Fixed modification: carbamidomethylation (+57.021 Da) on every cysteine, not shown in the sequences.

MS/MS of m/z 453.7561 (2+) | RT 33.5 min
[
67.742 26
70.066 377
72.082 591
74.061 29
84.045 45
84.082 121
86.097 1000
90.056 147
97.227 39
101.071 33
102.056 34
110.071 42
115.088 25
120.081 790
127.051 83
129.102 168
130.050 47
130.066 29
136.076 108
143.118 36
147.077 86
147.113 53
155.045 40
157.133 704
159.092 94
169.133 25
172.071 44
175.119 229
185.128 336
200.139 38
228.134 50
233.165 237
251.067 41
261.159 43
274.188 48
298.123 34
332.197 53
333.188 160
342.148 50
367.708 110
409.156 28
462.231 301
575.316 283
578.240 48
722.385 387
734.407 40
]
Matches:
1. ALFLEASR (confidence 99%)
Modifications: none
Calculated monoisotopic mass: 905.4971 Da
Error: +0.6 ppm
Backbone bonds with an ion: 5 of 7
Protein: Lipoprotein (MXAN_4831, Q1D2Y1)
Position in protein: 70-77
Precursor neutral mass: 905.498 Da
Residues whose order the peaks leave open: A1-L2, A6-S7
Fragment assignments:
86.097,Imm-L/I
120.081,Imm-F
157.133,a2
722.385,y6
185.128,b2
462.231,y4
575.316,y5
233.165,internal LF-CO
175.119,y1
333.188,y3
332.197,b3
84.045,Imm-E-H2O
261.159,internal LF
102.056,Imm-E

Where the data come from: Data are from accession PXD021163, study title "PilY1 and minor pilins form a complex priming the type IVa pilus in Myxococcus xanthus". Sample source (organism): Myxococcus xanthus DK 1622. Experimental condition: strain: DK1622 derivative. Protease for the digest: trypsin. The instrument in this experiment was Q Exactive.